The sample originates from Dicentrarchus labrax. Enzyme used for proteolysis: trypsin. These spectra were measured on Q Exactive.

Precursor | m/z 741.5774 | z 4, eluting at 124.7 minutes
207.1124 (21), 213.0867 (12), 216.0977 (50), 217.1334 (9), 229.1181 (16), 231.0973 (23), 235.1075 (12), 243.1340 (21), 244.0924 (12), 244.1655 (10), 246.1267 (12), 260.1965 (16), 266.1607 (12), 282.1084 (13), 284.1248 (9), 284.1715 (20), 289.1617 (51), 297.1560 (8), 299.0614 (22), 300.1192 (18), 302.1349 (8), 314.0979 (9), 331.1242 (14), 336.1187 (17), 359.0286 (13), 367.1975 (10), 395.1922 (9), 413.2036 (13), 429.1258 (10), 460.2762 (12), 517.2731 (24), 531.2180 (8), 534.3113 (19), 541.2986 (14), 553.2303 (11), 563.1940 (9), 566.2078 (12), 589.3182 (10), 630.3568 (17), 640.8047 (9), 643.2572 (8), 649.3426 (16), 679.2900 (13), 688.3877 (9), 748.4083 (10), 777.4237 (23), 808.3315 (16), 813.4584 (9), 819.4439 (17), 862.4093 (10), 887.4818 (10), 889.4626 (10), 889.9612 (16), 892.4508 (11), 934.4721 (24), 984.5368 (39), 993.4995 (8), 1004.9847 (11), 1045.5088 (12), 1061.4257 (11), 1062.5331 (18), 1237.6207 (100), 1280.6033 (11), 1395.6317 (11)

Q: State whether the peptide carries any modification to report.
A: Yes, the peptide carries carbamidomethylation on C8 and carbamidomethylation on C9.

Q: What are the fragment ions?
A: {"284.17": "y2", "534.31": "y4", "649.34": "y5", "748.41": "y6", "819.44": "y7", "934.47": "y8", "1062.53": "y9", "1280.60": "y11", "640.80": "y11++", "1395.63": "y12", "231.10": "b2", "566.21": "b5", "679.29": "b6", "808.33": "b7", "266.16": "y2-H2O", "1045.51": "y9-NH3", "213.09": "b2-H2O", "284.12": "internal VDS-H2O", "302.13": "internal VDS", "336.12": "internal YGD", "563.19": "internal LEC(+57.02)C(+57.02)"}

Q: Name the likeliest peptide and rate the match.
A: TEYGDLEC(+57.02)C(+57.02)IEVVDSMQDAVDHIHK
Confidence: 0.99

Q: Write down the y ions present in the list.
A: y2, y4, y5, y6, y7, y8, y9, y11 and y12.

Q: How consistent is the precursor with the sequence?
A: The theoretical value, m/z 741.5769, yields a relative error of +0.7 ppm.